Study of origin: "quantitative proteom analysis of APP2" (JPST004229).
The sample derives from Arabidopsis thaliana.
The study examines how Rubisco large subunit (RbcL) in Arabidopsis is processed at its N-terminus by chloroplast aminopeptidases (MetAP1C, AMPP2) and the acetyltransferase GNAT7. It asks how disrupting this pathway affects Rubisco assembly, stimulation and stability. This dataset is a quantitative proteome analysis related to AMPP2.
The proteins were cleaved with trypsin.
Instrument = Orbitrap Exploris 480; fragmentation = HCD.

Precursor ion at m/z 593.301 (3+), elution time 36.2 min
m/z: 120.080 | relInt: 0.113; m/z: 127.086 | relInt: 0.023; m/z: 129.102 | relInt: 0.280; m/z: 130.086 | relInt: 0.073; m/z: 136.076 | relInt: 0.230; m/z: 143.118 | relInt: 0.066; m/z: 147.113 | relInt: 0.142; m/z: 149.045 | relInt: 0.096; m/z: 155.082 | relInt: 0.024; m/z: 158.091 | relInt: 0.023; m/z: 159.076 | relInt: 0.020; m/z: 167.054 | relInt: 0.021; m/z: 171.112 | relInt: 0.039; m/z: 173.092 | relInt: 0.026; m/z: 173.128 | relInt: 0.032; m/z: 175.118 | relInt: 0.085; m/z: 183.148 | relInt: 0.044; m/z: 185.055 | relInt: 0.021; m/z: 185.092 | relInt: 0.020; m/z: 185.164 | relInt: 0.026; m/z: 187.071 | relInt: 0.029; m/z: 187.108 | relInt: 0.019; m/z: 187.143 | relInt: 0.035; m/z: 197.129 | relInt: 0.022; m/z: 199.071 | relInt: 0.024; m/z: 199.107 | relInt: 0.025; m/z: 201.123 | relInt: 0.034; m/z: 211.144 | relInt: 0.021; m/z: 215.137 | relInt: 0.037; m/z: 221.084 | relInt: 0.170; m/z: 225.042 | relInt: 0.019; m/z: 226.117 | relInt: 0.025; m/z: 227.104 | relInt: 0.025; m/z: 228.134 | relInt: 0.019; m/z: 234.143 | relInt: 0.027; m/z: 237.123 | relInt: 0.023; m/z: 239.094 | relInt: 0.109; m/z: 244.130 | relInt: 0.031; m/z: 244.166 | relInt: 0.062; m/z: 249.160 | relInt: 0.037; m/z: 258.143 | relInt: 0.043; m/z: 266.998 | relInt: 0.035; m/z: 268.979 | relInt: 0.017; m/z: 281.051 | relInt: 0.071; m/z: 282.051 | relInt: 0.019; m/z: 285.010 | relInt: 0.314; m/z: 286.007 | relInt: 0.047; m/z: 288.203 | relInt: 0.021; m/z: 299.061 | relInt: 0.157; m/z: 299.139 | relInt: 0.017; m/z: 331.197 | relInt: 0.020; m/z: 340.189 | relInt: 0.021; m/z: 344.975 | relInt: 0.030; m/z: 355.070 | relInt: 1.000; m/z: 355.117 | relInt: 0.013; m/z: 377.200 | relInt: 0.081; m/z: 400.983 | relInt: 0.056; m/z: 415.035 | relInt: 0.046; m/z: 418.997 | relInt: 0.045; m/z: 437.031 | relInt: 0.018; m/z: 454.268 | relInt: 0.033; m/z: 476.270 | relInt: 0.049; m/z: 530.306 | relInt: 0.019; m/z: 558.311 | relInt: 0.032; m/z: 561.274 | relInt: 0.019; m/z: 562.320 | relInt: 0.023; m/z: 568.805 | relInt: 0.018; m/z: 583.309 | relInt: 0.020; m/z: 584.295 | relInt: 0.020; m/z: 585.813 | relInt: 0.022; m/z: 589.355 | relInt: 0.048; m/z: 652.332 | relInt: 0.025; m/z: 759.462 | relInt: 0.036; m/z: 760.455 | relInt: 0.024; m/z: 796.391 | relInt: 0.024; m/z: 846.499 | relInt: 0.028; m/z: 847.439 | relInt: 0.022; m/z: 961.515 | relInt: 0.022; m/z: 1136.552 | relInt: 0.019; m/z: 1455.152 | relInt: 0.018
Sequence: KDPLESM(ox)DSGILVTEK
P(correct): 0.90
Alternatives: n/a
Modifications: oxidation on M7
Molecular formula: C75H128N18O29S
Calculated mass: 1776.8815 Da
Cleavages seen: 10 of 15
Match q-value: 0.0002
Residues whose order the peaks leave open: K1-D2, P3-L4, S6-M7, G10-I11, T14-E15
Annotation: 129.102 y1-18; 147.113 y1; 377.200 y3; 130.086 y1-17; 476.270 y4; 589.355 y5; 258.143 y2-18; 759.462 y7; 454.268 b4; 244.130 b2; 846.499 y8; 652.332 b6-18; 226.117 b2-18; 227.104 b2-17; 961.515 y9; 583.309 b5